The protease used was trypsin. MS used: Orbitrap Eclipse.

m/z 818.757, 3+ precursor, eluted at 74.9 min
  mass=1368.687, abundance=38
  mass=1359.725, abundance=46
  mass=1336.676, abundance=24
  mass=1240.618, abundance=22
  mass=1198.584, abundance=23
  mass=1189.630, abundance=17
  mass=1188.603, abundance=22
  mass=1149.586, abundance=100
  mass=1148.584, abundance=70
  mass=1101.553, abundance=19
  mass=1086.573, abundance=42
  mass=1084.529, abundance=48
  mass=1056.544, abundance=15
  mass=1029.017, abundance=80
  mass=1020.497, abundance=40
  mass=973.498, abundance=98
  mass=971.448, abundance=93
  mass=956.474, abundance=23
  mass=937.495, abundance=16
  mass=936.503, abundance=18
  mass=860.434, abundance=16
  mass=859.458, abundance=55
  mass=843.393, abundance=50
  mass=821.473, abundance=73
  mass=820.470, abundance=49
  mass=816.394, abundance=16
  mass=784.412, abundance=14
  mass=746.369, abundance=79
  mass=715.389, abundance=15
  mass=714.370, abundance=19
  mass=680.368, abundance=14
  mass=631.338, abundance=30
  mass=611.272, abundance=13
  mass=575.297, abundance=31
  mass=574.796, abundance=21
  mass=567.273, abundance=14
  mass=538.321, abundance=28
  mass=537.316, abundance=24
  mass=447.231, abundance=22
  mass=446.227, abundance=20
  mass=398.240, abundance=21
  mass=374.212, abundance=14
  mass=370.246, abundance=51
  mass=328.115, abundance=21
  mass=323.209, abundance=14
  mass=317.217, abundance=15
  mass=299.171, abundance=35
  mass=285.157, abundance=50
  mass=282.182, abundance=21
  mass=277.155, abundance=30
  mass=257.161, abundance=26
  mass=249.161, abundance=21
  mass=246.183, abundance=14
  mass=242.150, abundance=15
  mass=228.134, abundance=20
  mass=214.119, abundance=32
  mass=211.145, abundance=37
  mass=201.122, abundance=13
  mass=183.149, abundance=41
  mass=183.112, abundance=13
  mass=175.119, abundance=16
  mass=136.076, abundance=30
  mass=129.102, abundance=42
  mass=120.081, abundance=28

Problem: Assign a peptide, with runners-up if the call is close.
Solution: GVGALPPKDEFEQINIDENAAVK 99%

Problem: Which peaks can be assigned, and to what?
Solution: y21++ = 1149.586, y9 = 973.498, y18++ = 1029.017, y7 = 746.369, y8 = 859.458, y4-H2O = 370.246, b4 = 285.157, a2 = 129.102, y10 = 1086.573, y18-NH3++ = 1020.497, b13 = 1368.687, b3 = 214.119, y6 = 631.338, imm. F = 120.081, a4 = 257.161, y9-NH3 = 956.474, b12 = 1240.618, b5 = 398.240, int ALP = 282.182, int VGA = 228.134, y3 = 317.217, int GAL = 242.150, int PPK = 323.209, y2 = 246.183

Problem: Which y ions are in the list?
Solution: y2, y3, y6, y7, y8, y9, y10, y18 and y21.

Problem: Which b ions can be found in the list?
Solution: b3, b4, b5, b12 and b13.